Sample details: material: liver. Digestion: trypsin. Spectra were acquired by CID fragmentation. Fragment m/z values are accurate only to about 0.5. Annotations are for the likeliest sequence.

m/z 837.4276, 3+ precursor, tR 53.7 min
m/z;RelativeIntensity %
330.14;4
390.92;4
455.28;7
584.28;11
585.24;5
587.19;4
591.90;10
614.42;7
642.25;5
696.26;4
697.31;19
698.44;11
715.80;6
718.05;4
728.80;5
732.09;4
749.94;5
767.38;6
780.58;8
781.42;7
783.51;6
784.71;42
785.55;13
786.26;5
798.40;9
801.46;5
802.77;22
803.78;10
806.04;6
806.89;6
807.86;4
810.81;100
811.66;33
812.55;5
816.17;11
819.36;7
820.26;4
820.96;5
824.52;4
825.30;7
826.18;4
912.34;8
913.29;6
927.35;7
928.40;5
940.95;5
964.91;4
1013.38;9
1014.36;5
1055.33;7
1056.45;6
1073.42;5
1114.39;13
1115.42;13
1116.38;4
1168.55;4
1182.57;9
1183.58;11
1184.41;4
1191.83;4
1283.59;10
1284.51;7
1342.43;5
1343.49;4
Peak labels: y5 at 696.26; y6 +E at 825.30; y7 +S at 912.34; y8 +T at 1013.38; y9 +T at 1114.39; y10(2+) +I at 614.42; b3 +[+57.0215]-RIQ at 455.28; b4 +E at 584.28; b5 +I at 697.31; b6 +T at 798.40; b7 +E at 927.35; b9 +QL at 1168.55; b10 +D at 1283.59; b10(2+) at 642.25; b19(2+) at 1182.57; b4 M+1 at 585.24; b5 M+1 at 698.44; y6 M+1 at 826.18; y7 M+1 at 913.29; b7 M+1 at 928.40; y8 M+1 at 1014.36; b10 M+1 at 1284.51
Ranking:
  [+57.0215]-RIQEITEQLDITTSEYEKEK [70%]
  something else [30%]